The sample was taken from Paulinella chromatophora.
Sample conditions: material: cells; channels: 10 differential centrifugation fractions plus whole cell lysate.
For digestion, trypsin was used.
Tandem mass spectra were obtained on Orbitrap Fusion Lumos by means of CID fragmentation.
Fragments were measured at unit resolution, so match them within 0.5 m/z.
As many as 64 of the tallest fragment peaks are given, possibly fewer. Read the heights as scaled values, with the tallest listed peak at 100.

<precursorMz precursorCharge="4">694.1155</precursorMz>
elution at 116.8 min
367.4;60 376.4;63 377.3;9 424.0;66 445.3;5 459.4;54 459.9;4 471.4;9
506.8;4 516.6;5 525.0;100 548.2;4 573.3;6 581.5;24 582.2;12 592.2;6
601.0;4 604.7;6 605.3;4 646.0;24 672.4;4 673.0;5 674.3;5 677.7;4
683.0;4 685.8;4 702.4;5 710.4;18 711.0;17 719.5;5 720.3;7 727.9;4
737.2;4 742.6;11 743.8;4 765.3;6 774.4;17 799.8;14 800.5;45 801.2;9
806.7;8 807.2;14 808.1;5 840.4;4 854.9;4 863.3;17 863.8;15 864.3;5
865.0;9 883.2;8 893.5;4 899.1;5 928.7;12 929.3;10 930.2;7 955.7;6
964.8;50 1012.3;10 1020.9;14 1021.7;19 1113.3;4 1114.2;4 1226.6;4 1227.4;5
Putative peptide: SDLEM[Oxidation]QYETLQEELMALK[TMT6plex]K[TMT6plex]
Probability: 99%
Modifications: oxidation on M5, a TMT 6/10/11-plex tag on K18 and a TMT 6/10/11-plex tag on K19
Formula: C115[13C]8H203N25[15N]2O40S2
Theoretical neutral mass: 2772.4331 Da
Precursor mass error: -0.1 ppm
Share of listed intensity explained: 66%
Cleavages seen: 15 of 18
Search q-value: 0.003
Measured neutral mass: 2772.433 Da
Marked peaks: 376.4 = y1, 367.4 = y2^2+, 424.0 = y3^2+, 459.4 = y4^2+, 525.0 = y5^2+, 581.5 = y6^2+, 646.0 = y7^2+, 710.4 = y8^2+, 774.4 = y9^2+, 445.3 = b4, 592.2 = b5, 720.3 = b6, 883.2 = b7, 1012.3 = b8, 1113.3 = b9, 1226.6 = b10, 742.6 = b12^2+, 807.2 = b13^2+, 863.3 = b14^2+, 928.7 = b15^2+, 964.8 = b16^2+, 1020.9 = b17^2+, 377.3 = y1 M+1